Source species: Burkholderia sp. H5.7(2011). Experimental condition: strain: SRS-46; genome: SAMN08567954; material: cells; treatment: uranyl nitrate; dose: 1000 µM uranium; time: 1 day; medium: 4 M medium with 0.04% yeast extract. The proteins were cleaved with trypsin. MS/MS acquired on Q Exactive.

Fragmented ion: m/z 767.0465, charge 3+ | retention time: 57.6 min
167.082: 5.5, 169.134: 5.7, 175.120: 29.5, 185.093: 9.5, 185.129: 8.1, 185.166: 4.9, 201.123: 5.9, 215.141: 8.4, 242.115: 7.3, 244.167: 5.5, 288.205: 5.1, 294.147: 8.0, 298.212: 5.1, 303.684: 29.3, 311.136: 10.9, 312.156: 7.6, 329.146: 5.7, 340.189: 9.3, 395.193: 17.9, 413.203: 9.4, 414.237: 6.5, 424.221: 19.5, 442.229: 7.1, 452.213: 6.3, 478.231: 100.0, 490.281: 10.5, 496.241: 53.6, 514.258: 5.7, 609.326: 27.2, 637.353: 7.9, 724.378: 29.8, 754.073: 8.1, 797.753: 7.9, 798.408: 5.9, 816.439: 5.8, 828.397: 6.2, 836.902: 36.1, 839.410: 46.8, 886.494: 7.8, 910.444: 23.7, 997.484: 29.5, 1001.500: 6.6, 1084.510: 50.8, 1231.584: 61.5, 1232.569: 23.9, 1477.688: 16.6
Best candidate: (pyro)-QTVTTLPGSSIFSSADSFAMIR - confident
Molecular formula: C101H159N25O34S; Monoisotopic mass: 2298.1202 Da; Bond coverage: 14 of 21; Neutral mass: 2298.118 Da
Fragment ions: 175.120 = y1, 185.093 = a2, 201.123 = int(TV), 215.141 = int(TL), 242.115 = int(PGS), 288.205 = y2, 294.147 = b3-H2O, 312.156 = b3, 329.146 = int(PGSS), 395.193 = b4-H2O, 413.203 = b4, 442.229 = int(PGSSI), 490.281 = y4, 496.241 = b5-H2O, 514.258 = b5, 609.326 = b6-H2O, 637.353 = y5, 724.378 = b7, 828.397 = y16-NH3++, 836.902 = y16++, 839.410 = y7, 910.444 = y8, 997.484 = y9, 1084.510 = y10, 1231.584 = y11